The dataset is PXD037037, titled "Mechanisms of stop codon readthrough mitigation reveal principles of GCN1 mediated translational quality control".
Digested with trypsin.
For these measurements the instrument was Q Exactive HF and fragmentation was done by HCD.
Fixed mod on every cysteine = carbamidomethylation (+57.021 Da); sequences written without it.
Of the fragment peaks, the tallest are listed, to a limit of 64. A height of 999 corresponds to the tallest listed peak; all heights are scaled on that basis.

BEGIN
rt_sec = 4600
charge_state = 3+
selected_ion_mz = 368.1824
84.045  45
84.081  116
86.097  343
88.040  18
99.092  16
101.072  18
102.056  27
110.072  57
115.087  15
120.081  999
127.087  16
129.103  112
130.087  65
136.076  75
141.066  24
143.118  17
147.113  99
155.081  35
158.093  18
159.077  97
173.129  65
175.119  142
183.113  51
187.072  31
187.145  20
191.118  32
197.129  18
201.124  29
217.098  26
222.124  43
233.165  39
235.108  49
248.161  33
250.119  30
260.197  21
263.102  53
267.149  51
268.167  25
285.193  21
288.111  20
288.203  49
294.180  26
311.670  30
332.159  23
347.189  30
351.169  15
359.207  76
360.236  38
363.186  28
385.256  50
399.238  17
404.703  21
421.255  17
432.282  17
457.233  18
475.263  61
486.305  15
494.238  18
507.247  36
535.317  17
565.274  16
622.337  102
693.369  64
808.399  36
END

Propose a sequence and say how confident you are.
FFDAFDRGK (near certain, 99%)

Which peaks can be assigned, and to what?
147.11 y_1 | 360.24 y_3 | 475.26 y_4 | 622.34 y_5 | 311.67 y_5++ | 693.37 y_6 | 347.19 y_6++ | 808.40 y_7 | 404.70 y_7++ | 129.10 y_1-H2O | 130.09 y_1-NH3 | 267.15 a_2 | 159.08 internal-DA-CO | 187.07 internal-DA | 235.11 internal-FD-CO | 263.10 internal-FD | 84.08 Imm-K-NH3 | 88.04 Imm-D | 120.08 Imm-F

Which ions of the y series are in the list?
y1, y3, y4, y5, y6 and y7.